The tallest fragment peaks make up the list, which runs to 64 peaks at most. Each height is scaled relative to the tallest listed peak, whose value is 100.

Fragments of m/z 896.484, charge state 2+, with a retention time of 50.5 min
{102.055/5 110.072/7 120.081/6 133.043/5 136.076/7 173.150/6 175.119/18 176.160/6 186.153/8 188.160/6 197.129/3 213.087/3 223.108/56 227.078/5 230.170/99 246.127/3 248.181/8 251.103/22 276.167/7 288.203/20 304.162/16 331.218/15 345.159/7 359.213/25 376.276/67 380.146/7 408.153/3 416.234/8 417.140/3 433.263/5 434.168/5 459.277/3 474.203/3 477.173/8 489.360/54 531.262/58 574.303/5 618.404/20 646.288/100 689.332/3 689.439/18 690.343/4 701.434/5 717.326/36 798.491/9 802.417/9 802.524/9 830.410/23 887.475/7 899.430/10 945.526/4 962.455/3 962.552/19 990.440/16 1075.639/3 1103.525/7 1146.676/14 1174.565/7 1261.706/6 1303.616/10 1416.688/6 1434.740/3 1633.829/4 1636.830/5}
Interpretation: [+229.1629]-EGDDAIC[+57.0215]LAELK[+229.1629]
Estimated confidence: 99%
PTMs: a TMT 6/10/11-plex tag on the N-terminus, carbamidomethylation on C7 and a TMT 6/10/11-plex tag on K12 | Molecular formula: C71[13C]8H132N16[15N]2O26S | Theoretical neutral mass: 1790.9490 Da | Backbone bonds with an ion: 11 of 11 | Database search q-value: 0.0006 | Taxon: Mus musculus | Stretches of unproven order: none
Assigned peaks: 376.28: y1 +K[+229.1629], 489.36: y2 +L, 618.40: y3 +E, 689.44: y4 +A, 802.52: y5 +L, 962.55: y6 +C[+57.0215], 1075.64: y7 +I, 1146.68: y8 +A, 1261.71: y9 +D, 359.21: b1 +[+229.1629]-E, 416.23: b2 +G, 531.26: b3 +D, 646.29: b4 +D, 717.33: b5 +A, 830.41: b6 +I, 990.44: b7 +C[+57.0215], 1103.53: b8 +L, 1174.57: b9 +A, 1303.62: b10 +E, 1416.69: b11 +L, 945.53: y6-NH3, 331.22: a1, 689.33: a5, 802.42: a6, 887.48: precursor-H2O^2, 345.16: int. AIC[+57.0215], 474.20: int. C[+57.0215]LAE, 102.06: imm. E, 133.04: imm. C(cam), 230.17: whole tag

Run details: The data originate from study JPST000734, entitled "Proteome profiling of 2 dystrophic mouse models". The sample was prepared from Mus musculus. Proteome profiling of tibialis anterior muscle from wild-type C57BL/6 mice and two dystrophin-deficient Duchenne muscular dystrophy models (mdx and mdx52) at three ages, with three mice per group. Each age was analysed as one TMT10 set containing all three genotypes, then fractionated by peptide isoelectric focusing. Experimental condition: strain: C57BL/6 background; material: tibialis anterior muscle; health: mixed: healthy and Duchenne muscular dystrophy models; time: 80 weeks of age; multiplexed genotypes: wild type, mdx, mdx52 (3 mice each); fraction: IEF fraction 09. Peptides were generated by digestion with trypsin. Spectra were acquired by HCD fragmentation; the instrument was Q Exactive.